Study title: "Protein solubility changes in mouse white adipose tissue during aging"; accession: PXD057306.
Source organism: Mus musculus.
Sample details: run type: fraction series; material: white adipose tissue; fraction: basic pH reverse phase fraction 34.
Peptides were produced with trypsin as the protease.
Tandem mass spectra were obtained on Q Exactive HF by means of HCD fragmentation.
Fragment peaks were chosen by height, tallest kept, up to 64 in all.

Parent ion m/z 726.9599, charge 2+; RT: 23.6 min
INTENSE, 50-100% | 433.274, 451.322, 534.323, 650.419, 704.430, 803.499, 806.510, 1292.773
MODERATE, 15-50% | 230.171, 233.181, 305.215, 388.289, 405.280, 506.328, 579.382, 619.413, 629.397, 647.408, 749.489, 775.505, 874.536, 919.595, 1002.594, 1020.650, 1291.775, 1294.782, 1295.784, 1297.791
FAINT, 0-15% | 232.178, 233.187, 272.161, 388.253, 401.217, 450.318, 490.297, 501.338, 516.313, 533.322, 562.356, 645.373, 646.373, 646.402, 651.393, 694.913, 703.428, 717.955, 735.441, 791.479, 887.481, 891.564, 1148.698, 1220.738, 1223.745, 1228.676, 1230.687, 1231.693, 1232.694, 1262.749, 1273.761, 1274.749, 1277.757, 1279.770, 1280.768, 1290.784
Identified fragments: 272.16 = internal-TLG | 305.22 = whole tag | 405.28 = a1 | 433.27 = b1 | 451.32 = y1 | 506.33 = a2 | 516.31 = b2-H2O | 534.32 = b2 | 562.36 = y2-NH3 | 579.38 = y2 | 619.41 = a3 | 629.40 = b3-H2O | 647.41 = b3 | 650.42 = y3 | 704.43 = b4 | 717.96 = precursor-H2O++ | 749.49 = y4 | 775.51 = a5 | 803.50 = b5 | 806.51 = y5 | 874.54 = b6 | 919.60 = y6 | 1002.59 = b7 | 1020.65 = y7
Proposed peptide: (+304.21)-QTLGVAQK(+304.21) (confidence 0.99)
Modified residues: a TMTpro tag on the N-terminus and a TMTpro tag on K8
Chemical formula: C52[13C]14H115N13[15N]4O18
Precursor mass error: +6.6 ppm
Backbone bonds with an ion: 7 of 7
Protein's organism: Mus musculus
Measured neutral mass: 1451.905 Da